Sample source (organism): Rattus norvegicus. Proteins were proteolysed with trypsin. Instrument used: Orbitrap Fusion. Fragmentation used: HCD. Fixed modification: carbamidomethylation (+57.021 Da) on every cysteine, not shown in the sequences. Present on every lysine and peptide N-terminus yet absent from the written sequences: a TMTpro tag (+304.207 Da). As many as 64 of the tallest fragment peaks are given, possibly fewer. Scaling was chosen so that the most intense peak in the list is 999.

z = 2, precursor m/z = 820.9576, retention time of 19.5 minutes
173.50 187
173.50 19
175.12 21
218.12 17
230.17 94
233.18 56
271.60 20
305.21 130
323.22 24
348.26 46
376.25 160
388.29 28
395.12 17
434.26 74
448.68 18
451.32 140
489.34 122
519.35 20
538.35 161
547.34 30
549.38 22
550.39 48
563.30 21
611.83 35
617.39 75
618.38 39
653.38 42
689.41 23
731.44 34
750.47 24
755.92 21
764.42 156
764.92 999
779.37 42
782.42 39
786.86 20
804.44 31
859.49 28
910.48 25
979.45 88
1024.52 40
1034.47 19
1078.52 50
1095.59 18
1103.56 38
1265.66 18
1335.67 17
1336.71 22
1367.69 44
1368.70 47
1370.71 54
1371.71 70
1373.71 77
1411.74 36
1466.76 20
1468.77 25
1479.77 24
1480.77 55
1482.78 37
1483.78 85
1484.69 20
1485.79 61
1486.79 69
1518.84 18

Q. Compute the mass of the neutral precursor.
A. Mass (neutral) 1639.901 Da, computed as (m/z − 1.00728) × 2.

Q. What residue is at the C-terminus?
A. Lysine, i.e. K.

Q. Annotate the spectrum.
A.
mz,ion
451.32,y(1)
538.35,y(2)
653.38,y(3)
782.42,y(4)
910.48,y(5)
1024.52,y(6)
1265.66,y(8)
376.25,b(1)
489.34,b(2)
617.39,b(3)
731.44,b(4)
859.49,b(5)
1103.56,b(7)
348.26,a(1)
305.21,intact tag

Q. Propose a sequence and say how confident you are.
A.
1) ALQNQEDSK, 0.99

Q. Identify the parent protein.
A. G-patch domain and KOW motifs-containing protein (Gpkow, G3V8Z3), residues 326 to 334.

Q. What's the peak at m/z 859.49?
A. Peak m/z 859.49 -> b(5): the first 5 residues (ALQNQ), charge 1+.